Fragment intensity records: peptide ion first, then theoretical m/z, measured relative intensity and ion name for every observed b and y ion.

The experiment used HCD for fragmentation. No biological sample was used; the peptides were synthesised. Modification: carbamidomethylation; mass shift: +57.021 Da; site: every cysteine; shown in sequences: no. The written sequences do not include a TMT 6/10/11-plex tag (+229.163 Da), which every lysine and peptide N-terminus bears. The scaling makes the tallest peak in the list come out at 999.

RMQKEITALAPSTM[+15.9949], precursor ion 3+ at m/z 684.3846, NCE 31
166.053	290	y(1)
267.101	250	y(2)
354.133	30	y(3)
386.271	10	b(1)
451.186	310	y(4)
522.223	40	y(5)
566.339	40	b(5) 2+
622.881	30	b(6) 2+
673.405	80	b(7) 2+
708.924	350	b(8) 2+
765.466	579	b(9) 2+
800.984	999	b(10) 2+
893.026	120	b(12) 2+
943.550	30	b(13) 2+

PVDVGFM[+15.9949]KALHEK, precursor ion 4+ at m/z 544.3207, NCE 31
321.692	689	y(3) 2+
376.276	909	y(1)
378.234	100	y(4) 2+
426.291	50	b(2)
444.269	619	y(7) 3+
505.318	849	y(2)
541.318	689	b(3)
545.322	410	y(10) 3+
557.322	390	b(11) 3+
592.382	180	y(6) 2+
600.336	140	b(12) 3+
640.387	130	b(4)
642.377	999	y(3)
665.899	140	y(7) 2+
674.889	180	b(8) 2+
697.408	569	b(5)
710.407	440	b(9) 2+
739.434	160	y(8) 2+
755.461	160	y(4)
766.949	559	b(10) 2+
767.944	280	y(9) 2+
826.498	100	y(5)
844.477	180	b(6)

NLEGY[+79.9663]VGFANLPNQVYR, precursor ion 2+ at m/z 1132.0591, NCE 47
175.119	340	y(1)
338.182	100	y(2)
344.213	999	b(1)
437.251	40	y(3)
457.297	250	b(2)
565.309	40	y(4)
586.340	260	b(3)
643.361	280	b(4)
679.352	20	y(5)
776.405	130	y(6)
886.391	120	b(5)
889.489	50	y(7)
985.459	30	b(6)
1003.532	20	y(8)
1042.481	100	b(7)
1074.569	20	y(9)
1189.549	10	b(8)
1221.637	20	y(10)
1278.659	30	y(11)

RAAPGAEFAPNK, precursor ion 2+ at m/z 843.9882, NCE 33
376.276	310	y(1)
386.271	310	b(1)
457.308	100	b(2)
515.288	50	b(8) 2+
528.346	240	b(3)
550.806	100	b(9) 2+
587.371	999	y(3)
658.409	250	y(4)
682.420	40	b(5)
753.457	60	b(6)
805.477	230	y(5)
882.500	260	b(7)
934.520	60	y(6)
1029.568	90	b(8)
1100.605	410	b(9)
1159.631	300	y(9)
1230.668	90	y(10)
1301.705	110	y(11)
1311.701	120	b(11)

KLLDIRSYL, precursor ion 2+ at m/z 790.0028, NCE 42
295.165	30	y(2)
464.815	340	b(4) 2+
521.357	40	b(5) 2+
538.298	350	y(4)
587.428	180	b(1)
599.408	50	b(6) 2+
651.382	999	y(5)
700.512	100	b(2)
724.456	20	b(8) 2+
766.409	20	y(6)
813.596	50	b(3)
928.623	470	b(4)
992.578	20	y(8)
1041.707	20	b(5)

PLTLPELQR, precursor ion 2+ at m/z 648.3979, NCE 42
175.119	999	y(1)
303.178	80	y(2)
327.223	20	b(1)
416.262	290	y(3)
440.307	260	b(2)
541.355	490	b(3)
642.357	260	y(5)
654.439	460	b(4)
755.441	110	y(6)
856.489	150	y(7)
880.534	270	b(6)
969.573	70	y(8)
993.618	30	b(7)